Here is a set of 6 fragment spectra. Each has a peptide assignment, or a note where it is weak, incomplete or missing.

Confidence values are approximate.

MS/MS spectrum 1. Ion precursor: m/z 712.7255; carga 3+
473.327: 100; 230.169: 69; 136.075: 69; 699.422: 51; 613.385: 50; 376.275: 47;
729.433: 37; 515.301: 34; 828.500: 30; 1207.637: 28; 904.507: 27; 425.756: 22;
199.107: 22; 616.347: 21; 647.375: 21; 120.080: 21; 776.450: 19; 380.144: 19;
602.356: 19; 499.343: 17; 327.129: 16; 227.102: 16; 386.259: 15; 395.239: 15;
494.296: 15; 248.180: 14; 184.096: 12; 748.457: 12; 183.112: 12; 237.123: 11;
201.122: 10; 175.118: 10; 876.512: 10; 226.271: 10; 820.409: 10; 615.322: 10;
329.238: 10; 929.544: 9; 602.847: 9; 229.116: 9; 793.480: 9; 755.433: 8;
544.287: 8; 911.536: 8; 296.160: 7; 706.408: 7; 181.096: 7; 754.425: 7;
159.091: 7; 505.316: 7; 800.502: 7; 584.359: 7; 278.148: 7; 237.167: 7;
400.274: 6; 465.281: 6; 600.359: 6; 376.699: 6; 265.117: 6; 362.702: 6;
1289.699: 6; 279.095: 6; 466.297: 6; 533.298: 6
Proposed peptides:
  [TMT6plex]-GIN[Deamidated]TLVTYDMVPEPK[TMT6plex] [confident]
Annotation:
473.327: 100 y2+; 230.169: 69 whole tag; 136.075: 69 imm(Y); 699.422: 51 y4+; 613.385: 50 n/a; 376.275: 47 y1+;
729.433: 37 b5+; 515.301: 34 b3+; 828.500: 30 b6+; 1207.637: 28 b9+; 904.507: 27 n/a; 425.756: 22 n/a;
199.107: 22 int. PE-CO; 616.347: 21 b4+; 647.375: 21 n/a; 120.080: 21 n/a; 776.450: 19 n/a; 380.144: 19 int. TYD;
602.356: 19 n/a; 499.343: 17 n/a; 327.129: 16 n/a; 227.102: 16 int. PE; 386.259: 15 n/a; 395.239: 15 n/a;
494.296: 15 n/a; 248.180: 14 n/a; 184.096: 12 n/a; 748.457: 12 n/a; 183.112: 12 int. VT-H2O; 237.123: 11 int. TY-CO;
201.122: 10 int. VT; 175.118: 10 n/a; 876.512: 10 n/a; 226.271: 10 n/a; 820.409: 10 n/a; 615.322: 10 n/a;
329.238: 10 n/a; 929.544: 9 b7+; 602.847: 9 n/a; 229.116: 9 int. IN[Deamidated]; 793.480: 9 n/a; 755.433: 8 n/a;
544.287: 8 n/a; 911.536: 8 b7-H2O+; 296.160: 7 n/a; 706.408: 7 n/a; 181.096: 7 n/a; 754.425: 7 n/a;
159.091: 7 n/a; 505.316: 7 n/a; 800.502: 7 a6+; 584.359: 7 y3-H2O+; 278.148: 7 n/a; 237.167: 7 y2++;
400.274: 6 b2+; 465.281: 6 n/a; 600.359: 6 n/a; 376.699: 6 n/a; 265.117: 6 int. TY; 362.702: 6 n/a;
1289.699: 6 n/a; 279.095: 6 int. YD; 466.297: 6 n/a; 533.298: 6 n/a

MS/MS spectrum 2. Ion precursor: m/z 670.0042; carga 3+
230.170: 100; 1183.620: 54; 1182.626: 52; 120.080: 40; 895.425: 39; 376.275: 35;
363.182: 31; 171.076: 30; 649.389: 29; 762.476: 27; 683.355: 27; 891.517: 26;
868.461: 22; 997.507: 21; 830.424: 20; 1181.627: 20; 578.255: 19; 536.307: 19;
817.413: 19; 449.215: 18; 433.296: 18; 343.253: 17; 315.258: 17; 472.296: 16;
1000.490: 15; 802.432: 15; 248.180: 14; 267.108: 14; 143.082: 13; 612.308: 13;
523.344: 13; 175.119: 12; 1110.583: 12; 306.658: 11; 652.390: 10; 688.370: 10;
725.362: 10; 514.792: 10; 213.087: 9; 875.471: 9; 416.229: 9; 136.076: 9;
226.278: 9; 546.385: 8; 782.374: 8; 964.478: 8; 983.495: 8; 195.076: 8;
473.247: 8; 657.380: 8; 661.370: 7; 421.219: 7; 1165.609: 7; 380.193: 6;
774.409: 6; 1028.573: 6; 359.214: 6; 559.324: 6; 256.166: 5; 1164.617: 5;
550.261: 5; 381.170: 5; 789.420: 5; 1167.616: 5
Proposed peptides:
  [TMT6plex]-EGPP[Oxidation]GFP[Oxidation]GLP[Oxidation]GP[Oxidation]P[Oxidation]GPP[Oxidation]GR [tentative]
Annotation:
230.170: 100 whole tag; 1183.620: 54 n/a; 1182.626: 52 n/a; 120.080: 40 imm(F); 895.425: 39 y9+; 376.275: 35 n/a;
363.182: 31 y7++; 171.076: 30 n/a; 649.389: 29 n/a; 762.476: 27 n/a; 683.355: 27 b5+; 891.517: 26 n/a;
868.461: 22 n/a; 997.507: 21 n/a; 830.424: 20 b6+; 1181.627: 20 n/a; 578.255: 19 n/a; 536.307: 19 n/a;
817.413: 19 n/a; 449.215: 18 n/a; 433.296: 18 n/a; 343.253: 17 n/a; 315.258: 17 n/a; 472.296: 16 n/a;
1000.490: 15 b8+; 802.432: 15 a6+; 248.180: 14 n/a; 267.108: 14 n/a; 143.082: 13 n/a; 612.308: 13 y6+;
523.344: 13 n/a; 175.119: 12 y1+; 1110.583: 12 n/a; 306.658: 11 y6++; 652.390: 10 n/a; 688.370: 10 n/a;
725.362: 10 y7+; 514.792: 10 n/a; 213.087: 9 n/a; 875.471: 9 n/a; 416.229: 9 b2+; 136.076: 9 n/a;
226.278: 9 n/a; 546.385: 8 n/a; 782.374: 8 y8+; 964.478: 8 n/a; 983.495: 8 n/a; 195.076: 8 n/a;
473.247: 8 n/a; 657.380: 8 n/a; 661.370: 7 n/a; 421.219: 7 n/a; 1165.609: 7 n/a; 380.193: 6 n/a;
774.409: 6 n/a; 1028.573: 6 n/a; 359.214: 6 b1+; 559.324: 6 n/a; 256.166: 5 n/a; 1164.617: 5 n/a;
550.261: 5 n/a; 381.170: 5 n/a; 789.420: 5 n/a; 1167.616: 5 n/a

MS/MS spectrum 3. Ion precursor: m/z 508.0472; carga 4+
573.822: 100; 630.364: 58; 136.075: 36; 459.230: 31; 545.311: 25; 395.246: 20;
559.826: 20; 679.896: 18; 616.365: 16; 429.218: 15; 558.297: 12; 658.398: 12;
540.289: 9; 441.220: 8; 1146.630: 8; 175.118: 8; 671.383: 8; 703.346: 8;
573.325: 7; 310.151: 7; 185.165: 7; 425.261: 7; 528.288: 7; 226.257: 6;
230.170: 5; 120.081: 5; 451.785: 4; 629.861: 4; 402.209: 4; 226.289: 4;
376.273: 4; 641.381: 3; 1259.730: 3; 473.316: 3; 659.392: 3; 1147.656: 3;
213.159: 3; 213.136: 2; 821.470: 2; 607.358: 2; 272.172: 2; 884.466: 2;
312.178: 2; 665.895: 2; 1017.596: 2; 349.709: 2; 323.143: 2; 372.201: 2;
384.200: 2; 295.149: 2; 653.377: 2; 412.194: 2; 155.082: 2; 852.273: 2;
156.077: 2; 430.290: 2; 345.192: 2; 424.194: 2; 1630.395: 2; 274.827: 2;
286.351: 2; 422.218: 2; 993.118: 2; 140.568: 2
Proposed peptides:
  [TMT6plex]-K[TMT6plex]SDIDEIVLVGGST[Dehydrated]R [tentative]
  [TMT6plex]-K[TMT6plex]SDIDEIVLVGGS[Dehydrated]TR [tentative]
These differ only in where the modification sits.
Annotation, assuming the first:
573.822: 100 b6++; 630.364: 58 b7++; 136.075: 36 n/a; 459.230: 31 y5+; 545.311: 25 n/a; 395.246: 20 b3++;
559.826: 20 n/a; 679.896: 18 b8++; 616.365: 16 n/a; 429.218: 15 n/a; 558.297: 12 y6+; 658.398: 12 n/a;
540.289: 9 y6-H2O+; 441.220: 8 y5-H2O+; 1146.630: 8 b6+; 175.118: 8 y1+; 671.383: 8 y7+; 703.346: 8 n/a;
573.325: 7 n/a; 310.151: 7 n/a; 185.165: 7 int. IV-CO; 425.261: 7 n/a; 528.288: 7 n/a; 226.257: 6 n/a;
230.170: 5 whole tag; 120.081: 5 n/a; 451.785: 4 b4++; 629.861: 4 n/a; 402.209: 4 y4+; 226.289: 4 n/a;
376.273: 4 n/a; 641.381: 3 n/a; 1259.730: 3 b7+; 473.316: 3 n/a; 659.392: 3 n/a; 1147.656: 3 n/a;
213.159: 3 int. IV; 213.136: 2 n/a; 821.470: 2 n/a; 607.358: 2 n/a; 272.172: 2 n/a; 884.466: 2 n/a;
312.178: 2 n/a; 665.895: 2 n/a; 1017.596: 2 b5+; 349.709: 2 n/a; 323.143: 2 n/a; 372.201: 2 n/a;
384.200: 2 y4-H2O+; 295.149: 2 n/a; 653.377: 2 y7-H2O+; 412.194: 2 n/a; 155.082: 2 n/a; 852.273: 2 n/a;
156.077: 2 n/a; 430.290: 2 n/a; 345.192: 2 y3+; 424.194: 2 n/a; 1630.395: 2 n/a; 274.827: 2 n/a;
286.351: 2 n/a; 422.218: 2 n/a; 993.118: 2 n/a; 140.568: 2 n/a

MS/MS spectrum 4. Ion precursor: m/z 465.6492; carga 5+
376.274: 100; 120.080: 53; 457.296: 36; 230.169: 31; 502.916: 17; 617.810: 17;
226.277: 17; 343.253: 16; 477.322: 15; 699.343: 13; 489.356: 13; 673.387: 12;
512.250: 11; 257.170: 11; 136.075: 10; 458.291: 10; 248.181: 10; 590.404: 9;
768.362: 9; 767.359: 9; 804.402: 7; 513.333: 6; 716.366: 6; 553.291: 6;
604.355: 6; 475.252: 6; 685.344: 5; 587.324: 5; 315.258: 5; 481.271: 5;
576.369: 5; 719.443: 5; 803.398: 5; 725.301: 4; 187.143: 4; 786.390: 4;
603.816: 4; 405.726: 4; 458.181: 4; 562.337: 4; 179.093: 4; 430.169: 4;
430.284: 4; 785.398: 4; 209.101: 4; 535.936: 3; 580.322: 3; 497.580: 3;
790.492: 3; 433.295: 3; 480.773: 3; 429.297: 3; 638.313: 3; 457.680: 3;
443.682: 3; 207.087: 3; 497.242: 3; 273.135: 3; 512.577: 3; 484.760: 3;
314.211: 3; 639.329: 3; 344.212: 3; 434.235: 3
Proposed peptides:
  [TMT6plex]-LNFS[Dehydrated]HGTHEYHAETIK[TMT6plex] [fairly confident]
Annotation:
376.274: 100 y1+; 120.080: 53 imm(F); 457.296: 36 b2+; 230.169: 31 whole tag; 502.916: 17 n/a; 617.810: 17 b9++;
226.277: 17 n/a; 343.253: 16 b1+; 477.322: 15 n/a; 699.343: 13 b10++; 489.356: 13 y2+; 673.387: 12 b4+;
512.250: 11 b11+++; 257.170: 11 n/a; 136.075: 10 imm(Y); 458.291: 10 n/a; 248.181: 10 n/a; 590.404: 9 y3+;
768.362: 9 n/a; 767.359: 9 n/a; 804.402: 7 n/a; 513.333: 6 n/a; 716.366: 6 n/a; 553.291: 6 b8++;
604.355: 6 b3+; 475.252: 6 n/a; 685.344: 5 n/a; 587.324: 5 n/a; 315.258: 5 a1+; 481.271: 5 n/a;
576.369: 5 a3+; 719.443: 5 y4+; 803.398: 5 b12++; 725.301: 4 n/a; 187.143: 4 n/a; 786.390: 4 n/a;
603.816: 4 n/a; 405.726: 4 b5++; 458.181: 4 n/a; 562.337: 4 n/a; 179.093: 4 int. S[Dehydrated]H-CO; 430.169: 4 int. HEY;
430.284: 4 n/a; 785.398: 4 n/a; 209.101: 4 int. HA; 535.936: 3 b12+++; 580.322: 3 n/a; 497.580: 3 n/a;
790.492: 3 y5+; 433.295: 3 n/a; 480.773: 3 n/a; 429.297: 3 a2+; 638.313: 3 n/a; 457.680: 3 n/a;
443.682: 3 n/a; 207.087: 3 int. S[Dehydrated]H; 497.242: 3 n/a; 273.135: 3 n/a; 512.577: 3 n/a; 484.760: 3 b7++;
314.211: 3 n/a; 639.329: 3 n/a; 344.212: 3 n/a; 434.235: 3 b6++

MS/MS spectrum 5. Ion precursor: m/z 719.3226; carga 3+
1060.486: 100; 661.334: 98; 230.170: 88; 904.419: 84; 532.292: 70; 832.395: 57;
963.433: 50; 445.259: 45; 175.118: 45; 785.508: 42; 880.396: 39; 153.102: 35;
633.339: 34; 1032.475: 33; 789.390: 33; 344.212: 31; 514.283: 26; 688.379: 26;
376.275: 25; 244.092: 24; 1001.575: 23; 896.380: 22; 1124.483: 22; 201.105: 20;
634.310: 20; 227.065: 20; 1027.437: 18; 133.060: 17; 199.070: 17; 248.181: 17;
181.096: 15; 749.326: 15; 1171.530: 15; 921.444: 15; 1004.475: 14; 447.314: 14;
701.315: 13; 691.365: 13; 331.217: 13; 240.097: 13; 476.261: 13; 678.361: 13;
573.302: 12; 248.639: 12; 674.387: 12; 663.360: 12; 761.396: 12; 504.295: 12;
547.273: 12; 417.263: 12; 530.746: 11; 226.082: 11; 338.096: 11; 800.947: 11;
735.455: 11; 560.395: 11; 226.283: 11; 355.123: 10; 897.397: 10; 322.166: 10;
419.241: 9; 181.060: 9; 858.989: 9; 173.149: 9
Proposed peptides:
  [TMT6plex]-NTSEQDQPM[Oxidation]GGW[Dioxidation]EMIR [fairly confident]
Annotation:
1060.486: 100 y9-CH4SO+; 661.334: 98 b4+; 230.170: 88 whole tag; 904.419: 84 b6+; 532.292: 70 b3+; 832.395: 57 n/a;
963.433: 50 y8-CH4SO+; 445.259: 45 b2+; 175.118: 45 y1+; 785.508: 42 n/a; 880.396: 39 y7+; 153.102: 35 n/a;
633.339: 34 a4+; 1032.475: 33 b7+; 789.390: 33 b5+; 344.212: 31 b1+; 514.283: 26 b3-H2O+; 688.379: 26 n/a;
376.275: 25 n/a; 244.092: 24 n/a; 1001.575: 23 n/a; 896.380: 22 n/a; 1124.483: 22 y9+; 201.105: 20 n/a;
634.310: 20 n/a; 227.065: 20 n/a; 1027.437: 18 y8+; 133.060: 17 n/a; 199.070: 17 n/a; 248.181: 17 n/a;
181.096: 15 n/a; 749.326: 15 y5-NH3+; 1171.530: 15 n/a; 921.444: 15 n/a; 1004.475: 14 a7+; 447.314: 14 n/a;
701.315: 13 n/a; 691.365: 13 n/a; 331.217: 13 n/a; 240.097: 13 n/a; 476.261: 13 n/a; 678.361: 13 n/a;
573.302: 12 n/a; 248.639: 12 n/a; 674.387: 12 n/a; 663.360: 12 n/a; 761.396: 12 a5+; 504.295: 12 a3+;
547.273: 12 n/a; 417.263: 12 a2+; 530.746: 11 n/a; 226.082: 11 n/a; 338.096: 11 n/a; 800.947: 11 n/a;
735.455: 11 n/a; 560.395: 11 n/a; 226.283: 11 n/a; 355.123: 10 n/a; 897.397: 10 n/a; 322.166: 10 n/a;
419.241: 9 y3+; 181.060: 9 n/a; 858.989: 9 n/a; 173.149: 9 n/a

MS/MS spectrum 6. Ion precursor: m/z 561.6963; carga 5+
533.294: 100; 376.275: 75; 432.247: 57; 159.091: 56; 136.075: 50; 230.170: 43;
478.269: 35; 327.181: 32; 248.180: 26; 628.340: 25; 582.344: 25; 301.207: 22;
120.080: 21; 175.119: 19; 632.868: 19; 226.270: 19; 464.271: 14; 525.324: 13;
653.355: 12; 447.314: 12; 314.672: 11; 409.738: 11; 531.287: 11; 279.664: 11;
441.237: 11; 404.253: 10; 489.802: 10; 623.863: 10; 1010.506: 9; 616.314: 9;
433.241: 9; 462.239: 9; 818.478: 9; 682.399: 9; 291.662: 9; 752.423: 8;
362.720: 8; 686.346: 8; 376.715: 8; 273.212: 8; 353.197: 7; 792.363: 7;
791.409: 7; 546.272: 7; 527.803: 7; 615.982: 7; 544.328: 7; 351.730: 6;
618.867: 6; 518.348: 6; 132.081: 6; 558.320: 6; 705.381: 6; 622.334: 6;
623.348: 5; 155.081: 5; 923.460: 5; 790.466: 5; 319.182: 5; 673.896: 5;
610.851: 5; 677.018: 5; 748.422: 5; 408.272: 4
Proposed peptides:
  [TMT6plex]-K[TMT6plex]DLYANTVLSGGSTM[Oxidation]YPGIADR picked at isotope +1 [fairly confident]
Annotation:
533.294: 100 n/a; 376.275: 75 n/a; 432.247: 57 n/a; 159.091: 56 n/a; 136.075: 50 imm(Y); 230.170: 43 whole tag;
478.269: 35 n/a; 327.181: 32 n/a; 248.180: 26 n/a; 628.340: 25 y6+; 582.344: 25 b6++; 301.207: 22 n/a;
120.080: 21 n/a; 175.119: 19 y1+; 632.868: 19 b7++; 226.270: 19 n/a; 464.271: 14 n/a; 525.324: 13 b5++;
653.355: 12 n/a; 447.314: 12 n/a; 314.672: 11 y6++; 409.738: 11 n/a; 531.287: 11 y5+; 279.664: 11 n/a;
441.237: 11 n/a; 404.253: 10 n/a; 489.802: 10 b4++; 623.863: 10 b7-H2O++; 1010.506: 9 n/a; 616.314: 9 n/a;
433.241: 9 n/a; 462.239: 9 n/a; 818.478: 9 n/a; 682.399: 9 b8++; 291.662: 9 n/a; 752.423: 8 n/a;
362.720: 8 n/a; 686.346: 8 n/a; 376.715: 8 n/a; 273.212: 8 n/a; 353.197: 7 n/a; 792.363: 7 n/a;
791.409: 7 y7+; 546.272: 7 n/a; 527.803: 7 n/a; 615.982: 7 n/a; 544.328: 7 n/a; 351.730: 6 b2++;
618.867: 6 n/a; 518.348: 6 n/a; 132.081: 6 n/a; 558.320: 6 n/a; 705.381: 6 n/a; 622.334: 6 n/a;
623.348: 5 n/a; 155.081: 5 n/a; 923.460: 5 n/a; 790.466: 5 n/a; 319.182: 5 n/a; 673.896: 5 n/a;
610.851: 5 n/a; 677.018: 5 n/a; 748.422: 5 n/a; 408.272: 4 b3++

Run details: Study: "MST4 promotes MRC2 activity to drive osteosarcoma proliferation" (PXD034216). The origin of the sample is Homo sapiens. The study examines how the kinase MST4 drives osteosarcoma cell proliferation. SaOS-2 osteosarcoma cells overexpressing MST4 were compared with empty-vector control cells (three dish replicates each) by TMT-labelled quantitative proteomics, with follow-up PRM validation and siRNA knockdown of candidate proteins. Experimental condition: strain: SaOS-2; material: osteosarcoma cells; tmt mix: MST4 overexpression and empty vector control, three replicates each. The proteins were cleaved with trypsin. Mass spectrometer Orbitrap Fusion, fragmentation HCD.